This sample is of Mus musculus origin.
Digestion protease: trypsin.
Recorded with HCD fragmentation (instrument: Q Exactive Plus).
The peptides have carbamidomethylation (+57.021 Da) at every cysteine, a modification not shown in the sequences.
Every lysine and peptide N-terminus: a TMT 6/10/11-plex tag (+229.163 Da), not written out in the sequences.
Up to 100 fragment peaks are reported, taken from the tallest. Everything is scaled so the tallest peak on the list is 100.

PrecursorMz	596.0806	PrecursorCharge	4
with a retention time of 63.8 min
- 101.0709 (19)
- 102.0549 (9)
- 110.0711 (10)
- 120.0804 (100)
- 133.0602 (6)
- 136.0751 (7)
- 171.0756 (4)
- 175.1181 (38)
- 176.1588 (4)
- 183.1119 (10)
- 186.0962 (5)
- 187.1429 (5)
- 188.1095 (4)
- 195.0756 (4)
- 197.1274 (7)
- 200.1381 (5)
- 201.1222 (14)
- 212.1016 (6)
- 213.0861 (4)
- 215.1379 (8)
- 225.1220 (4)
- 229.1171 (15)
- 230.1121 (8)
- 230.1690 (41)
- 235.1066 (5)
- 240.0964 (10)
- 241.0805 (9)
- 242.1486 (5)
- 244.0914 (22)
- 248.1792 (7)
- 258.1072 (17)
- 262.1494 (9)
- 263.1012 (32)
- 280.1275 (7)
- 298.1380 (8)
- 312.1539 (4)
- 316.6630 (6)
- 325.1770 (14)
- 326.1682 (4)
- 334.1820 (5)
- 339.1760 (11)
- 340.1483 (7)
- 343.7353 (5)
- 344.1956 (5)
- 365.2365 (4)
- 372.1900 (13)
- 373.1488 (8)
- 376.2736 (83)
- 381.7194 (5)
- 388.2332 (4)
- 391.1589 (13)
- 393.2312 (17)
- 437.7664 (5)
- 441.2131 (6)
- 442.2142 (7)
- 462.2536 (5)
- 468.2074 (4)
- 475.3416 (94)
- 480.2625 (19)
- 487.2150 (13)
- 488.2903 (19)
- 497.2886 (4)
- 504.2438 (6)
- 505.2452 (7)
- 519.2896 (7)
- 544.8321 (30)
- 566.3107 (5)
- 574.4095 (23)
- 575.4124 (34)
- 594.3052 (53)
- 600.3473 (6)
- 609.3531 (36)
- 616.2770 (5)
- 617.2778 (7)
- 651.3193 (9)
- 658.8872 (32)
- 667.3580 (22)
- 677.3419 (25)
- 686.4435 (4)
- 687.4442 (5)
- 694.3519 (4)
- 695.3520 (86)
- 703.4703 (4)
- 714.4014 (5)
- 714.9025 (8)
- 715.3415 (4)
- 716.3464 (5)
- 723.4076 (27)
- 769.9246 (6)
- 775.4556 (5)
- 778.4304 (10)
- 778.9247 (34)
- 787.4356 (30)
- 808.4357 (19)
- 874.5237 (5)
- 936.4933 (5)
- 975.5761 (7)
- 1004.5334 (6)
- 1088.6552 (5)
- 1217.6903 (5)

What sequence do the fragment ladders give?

With m/z 596.0806 and charge 4+, the precursor has a neutral mass of 2380.293 Da.

The y series is read from the C-terminus and starts from water plus a proton (19.018):
y1 175.1181: +156.1003 = R
y? 775.4556: +600.3375 = an unassigned stretch
y? 874.5237: +99.0681 = V
y? 975.5761: +101.0524 = T
y? 1088.6552: +113.0791 = L/I
y? 1217.6903: +129.0351 = E
Last y ion to MH+: 1163.61 = an unassigned stretch

b ladder, read from the N-terminal end, beginning with a proton (1.007):
b1 393.2312: +392.2239 = Y with the terminal +229.16
b2 480.2625: +87.0313 = S
b3 594.3052: +114.0427 = N
b4 695.3520: +101.0468 = T
b5 808.4357: +113.0837 = L/I
b6 936.4933: +128.0576 = Q

Given the precursor mass, the b ion at 936.4933 and the y ion at 1217.6903 break bonds that are 228.12 apart: a gap (could be D + L/I, or E + V, in either order)

These steps get as far as YSNTLQ{228.12}ELTV{600.3375}R, leaving the gaps open. Any L could be I.

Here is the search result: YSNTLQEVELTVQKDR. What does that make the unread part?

The gap of 228.12 is EV, calculated 228.111.
The gap of 600.3375 is QK[TMT6plex]D, calculated 600.343.
Calculated mass 2380.300 Da; observed 2380.293 Da.

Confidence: very high, 99%
Peak annotations: 101.07 Imm-Q, 102.05 Imm-E, 136.08 Imm-Y, 175.12 y1, 230.17 tag ion, 365.24 a1, 388.23 y4²⁺, 393.23 b1, 437.77 y5²⁺, 462.25 b2-H2O, 480.26 b2, 488.29 y6²⁺, 544.83 y7²⁺, 566.31 a3, 594.31 b3, 600.35 y8-H2O²⁺, 609.35 y8²⁺, 658.89 y9²⁺, 667.36 a4, 677.34 b4-H2O, 695.35 b4, 714.40 y10-H2O²⁺, 714.90 y10-H2O²⁺ 13C, 723.41 y10²⁺, 775.46 y4, 778.43 y11-H2O²⁺, 778.92 y11-NH3²⁺, 787.44 y11²⁺, 808.44 b5, 874.52 y5, 936.49 b6, 975.58 y6, 1088.66 y7, 1217.69 y8